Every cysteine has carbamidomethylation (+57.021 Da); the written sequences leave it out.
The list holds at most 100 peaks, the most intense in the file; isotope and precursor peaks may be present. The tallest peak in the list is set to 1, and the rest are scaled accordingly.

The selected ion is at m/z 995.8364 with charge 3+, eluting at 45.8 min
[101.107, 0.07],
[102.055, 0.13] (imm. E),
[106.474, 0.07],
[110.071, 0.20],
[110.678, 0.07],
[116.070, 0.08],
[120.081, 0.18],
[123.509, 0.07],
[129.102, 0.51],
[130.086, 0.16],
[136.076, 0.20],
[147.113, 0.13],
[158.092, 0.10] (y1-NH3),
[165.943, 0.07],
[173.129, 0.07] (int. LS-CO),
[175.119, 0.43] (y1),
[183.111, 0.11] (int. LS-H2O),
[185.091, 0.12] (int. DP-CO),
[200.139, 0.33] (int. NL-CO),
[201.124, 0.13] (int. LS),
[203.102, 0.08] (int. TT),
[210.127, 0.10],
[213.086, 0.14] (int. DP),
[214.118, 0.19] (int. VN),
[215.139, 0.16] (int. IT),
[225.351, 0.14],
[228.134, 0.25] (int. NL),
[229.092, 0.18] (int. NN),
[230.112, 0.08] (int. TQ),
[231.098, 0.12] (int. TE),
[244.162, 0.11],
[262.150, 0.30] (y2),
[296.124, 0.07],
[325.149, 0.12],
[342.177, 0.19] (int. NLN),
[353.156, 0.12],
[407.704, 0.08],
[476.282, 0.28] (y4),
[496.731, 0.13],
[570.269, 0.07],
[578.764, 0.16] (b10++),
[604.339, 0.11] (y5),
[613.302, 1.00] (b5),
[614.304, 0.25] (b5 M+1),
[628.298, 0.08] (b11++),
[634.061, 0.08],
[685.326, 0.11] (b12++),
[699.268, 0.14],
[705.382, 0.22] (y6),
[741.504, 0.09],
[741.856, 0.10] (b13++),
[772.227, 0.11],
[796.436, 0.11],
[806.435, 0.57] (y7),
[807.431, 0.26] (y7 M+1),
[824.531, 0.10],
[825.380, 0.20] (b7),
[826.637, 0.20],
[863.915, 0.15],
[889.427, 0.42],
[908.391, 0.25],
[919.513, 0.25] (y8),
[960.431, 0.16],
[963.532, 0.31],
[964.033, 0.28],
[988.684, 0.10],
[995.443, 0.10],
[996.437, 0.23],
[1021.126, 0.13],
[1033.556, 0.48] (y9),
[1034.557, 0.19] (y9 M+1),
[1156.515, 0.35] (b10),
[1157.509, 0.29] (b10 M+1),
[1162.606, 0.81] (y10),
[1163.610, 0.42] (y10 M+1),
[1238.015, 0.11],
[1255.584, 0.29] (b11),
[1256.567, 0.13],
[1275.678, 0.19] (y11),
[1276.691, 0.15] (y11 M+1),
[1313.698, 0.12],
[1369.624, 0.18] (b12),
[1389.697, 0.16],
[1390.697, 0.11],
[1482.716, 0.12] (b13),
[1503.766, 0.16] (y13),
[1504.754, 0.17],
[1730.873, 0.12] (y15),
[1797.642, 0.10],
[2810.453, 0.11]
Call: IRNNDPDTTEVNLNNIENITTQTLSR - confident, 99%
Modified residues: none | Chemical formula: C122H205N39O48 | Monoisotopic mass: 2984.4799 Da | Share of listed intensity explained: 61% | Bond coverage: 16 of 25 | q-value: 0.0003 | Protein: Leiomodin-2 (Lmod2, Q3UHZ5) | Protein positions: 213-238 | Species: Mus musculus | Observed mass: 2984.487 Da | Order not shown by the fragments: I1-D5, P6-D7, T8-E10, T23-L24

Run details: The biological source of the sample is Mus musculus. The protease here was trypsin. Fragmentation by HCD; spectra measured on Q Exactive HF.